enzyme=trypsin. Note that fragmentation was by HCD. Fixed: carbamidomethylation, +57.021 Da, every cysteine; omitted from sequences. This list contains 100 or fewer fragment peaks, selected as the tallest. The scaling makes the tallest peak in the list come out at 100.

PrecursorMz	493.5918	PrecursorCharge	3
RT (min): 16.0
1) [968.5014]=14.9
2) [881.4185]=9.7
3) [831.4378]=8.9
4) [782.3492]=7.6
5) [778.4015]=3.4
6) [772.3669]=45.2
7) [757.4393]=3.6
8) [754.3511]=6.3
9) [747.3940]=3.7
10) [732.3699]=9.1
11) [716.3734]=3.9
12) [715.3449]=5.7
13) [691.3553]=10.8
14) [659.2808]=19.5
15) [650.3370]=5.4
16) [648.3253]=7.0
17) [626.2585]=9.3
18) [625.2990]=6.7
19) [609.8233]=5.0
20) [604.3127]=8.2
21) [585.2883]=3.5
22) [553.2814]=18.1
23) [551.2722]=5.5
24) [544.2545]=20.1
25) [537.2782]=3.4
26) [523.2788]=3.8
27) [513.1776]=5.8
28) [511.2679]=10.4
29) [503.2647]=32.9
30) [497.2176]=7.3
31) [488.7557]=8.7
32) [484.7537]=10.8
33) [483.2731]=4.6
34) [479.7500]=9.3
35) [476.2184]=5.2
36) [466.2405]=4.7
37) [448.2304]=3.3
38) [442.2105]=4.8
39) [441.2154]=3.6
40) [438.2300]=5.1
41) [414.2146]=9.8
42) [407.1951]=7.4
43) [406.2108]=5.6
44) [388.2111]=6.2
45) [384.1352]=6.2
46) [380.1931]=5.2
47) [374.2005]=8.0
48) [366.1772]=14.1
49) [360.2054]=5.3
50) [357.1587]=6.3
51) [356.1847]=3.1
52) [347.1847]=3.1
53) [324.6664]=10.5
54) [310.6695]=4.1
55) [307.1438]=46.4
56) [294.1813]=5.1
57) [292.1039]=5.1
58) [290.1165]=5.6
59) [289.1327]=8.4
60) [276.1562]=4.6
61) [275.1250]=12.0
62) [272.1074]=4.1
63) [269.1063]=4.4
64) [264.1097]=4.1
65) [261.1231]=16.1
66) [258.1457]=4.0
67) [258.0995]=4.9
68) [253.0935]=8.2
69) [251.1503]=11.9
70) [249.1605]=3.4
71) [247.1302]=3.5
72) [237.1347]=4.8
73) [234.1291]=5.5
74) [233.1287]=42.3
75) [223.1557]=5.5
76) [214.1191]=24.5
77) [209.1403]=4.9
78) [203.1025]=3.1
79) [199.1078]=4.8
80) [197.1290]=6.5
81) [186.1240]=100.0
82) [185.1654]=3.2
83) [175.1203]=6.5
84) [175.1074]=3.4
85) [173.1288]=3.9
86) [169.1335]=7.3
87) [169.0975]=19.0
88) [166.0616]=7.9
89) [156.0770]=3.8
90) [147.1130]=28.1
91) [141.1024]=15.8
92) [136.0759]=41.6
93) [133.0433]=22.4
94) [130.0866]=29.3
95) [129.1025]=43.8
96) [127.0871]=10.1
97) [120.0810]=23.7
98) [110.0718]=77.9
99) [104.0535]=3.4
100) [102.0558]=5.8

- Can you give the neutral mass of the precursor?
  That works out to 1477.754 Da: (m/z − 1.00728) × 3.

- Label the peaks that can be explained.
  y1 at 147.11, y2 at 307.14, y3 at 406.21, y4 at 503.26, y5 at 604.31, y6 at 732.37, y7 at 831.44, y8 at 968.50, y8++ at 484.75, y9++ at 553.28, y10++ at 609.82, y11++ at 691.36, b2 at 261.12, b4 at 511.27, b5 at 648.33, b5++ at 324.67, b6 at 747.39, b7++ at 438.23, b8++ at 488.76, b9++ at 537.28, y1-H2O at 129.10, y1-NH3 at 130.09, y2-H2O at 289.13, y2-NH3 at 290.12, y6-NH3 at 715.34, b4-H2O++ at 247.13, b8-H2O++ at 479.75, a2 at 233.13, a4 at 483.27, int. PV-CO at 169.13, int. PV at 197.13, int. TP at 199.11, int. HV-CO at 209.14, int. IH-CO at 223.16, int. HV at 237.13, int. IH at 251.15, int. HH at 275.13, int. PVC at 357.16, int. IHH at 388.21, int. YIH at 414.21, int. HVQT at 466.24, int. YIHH at 551.27, H immonium at 110.07, C(cam) immonium at 133.04, Y immonium at 136.08

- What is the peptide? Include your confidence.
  {"PYIHHVQTPVCK": "99%"}

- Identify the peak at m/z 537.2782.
  m/z 537.2782 is assigned as b9++, that is, the first 9 residues (PYIHHVQTP), charge 2+.

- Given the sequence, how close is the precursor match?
  The deviation from the calculated m/z of 493.5906 is +2.4 ppm.

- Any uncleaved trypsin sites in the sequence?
  No missed sites.

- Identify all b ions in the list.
  b2, b4, b5, b6, b7, b8 and b9.